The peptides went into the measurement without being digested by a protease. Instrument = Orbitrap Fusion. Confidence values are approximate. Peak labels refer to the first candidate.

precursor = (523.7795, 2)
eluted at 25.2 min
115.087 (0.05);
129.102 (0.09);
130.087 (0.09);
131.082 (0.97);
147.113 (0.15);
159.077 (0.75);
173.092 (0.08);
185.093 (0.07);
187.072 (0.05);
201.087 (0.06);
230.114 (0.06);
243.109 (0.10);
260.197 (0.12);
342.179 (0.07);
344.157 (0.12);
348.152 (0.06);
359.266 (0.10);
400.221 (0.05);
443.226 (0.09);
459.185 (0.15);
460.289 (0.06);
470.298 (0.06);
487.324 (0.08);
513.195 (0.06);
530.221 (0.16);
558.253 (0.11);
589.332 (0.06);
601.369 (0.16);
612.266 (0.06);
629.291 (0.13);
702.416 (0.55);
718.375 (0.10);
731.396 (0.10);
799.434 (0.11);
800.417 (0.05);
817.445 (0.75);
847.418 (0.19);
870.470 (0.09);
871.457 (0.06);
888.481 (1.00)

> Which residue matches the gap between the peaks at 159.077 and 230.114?
The step is 71.037; alanine (A) has residue mass 71.037 and matches it.

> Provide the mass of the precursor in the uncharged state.
The calculation (m/z − 1.00728) × 2 returns 1045.544 Da.

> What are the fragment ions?
147.113 (y1), 260.197 (y2), 359.266 (y3), 487.324 (y4), 601.369 (y5), 702.416 (y6), 817.445 (y7), 888.481 (y8), 159.077 (b2), 230.114 (b3), 129.102 (y1-H2O), 130.087 (y1-NH3), 470.298 (y4-NH3), 799.434 (y7-H2O), 800.417 (y7-NH3), 400.221 (y7-H2O++), 870.470 (y8-H2O), 871.457 (y8-NH3), 131.082 (a2), 187.072 (AD internal), 243.109 (NQ internal), 342.179 (NQV internal), 344.157 (TNQ internal), 443.226 (TNQV internal), 459.185 (DTNQ internal)

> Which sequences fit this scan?
SAADTNQVLK (confidence 99%)

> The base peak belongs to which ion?
m/z 888.481 is identified as y8, representing the last 8 residues (ADTNQVLK), charge 1+.

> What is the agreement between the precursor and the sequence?
Theoretical m/z 523.7775; mass error +3.9 ppm.

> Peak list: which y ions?
y1, y2, y3, y4, y5, y6, y7 and y8.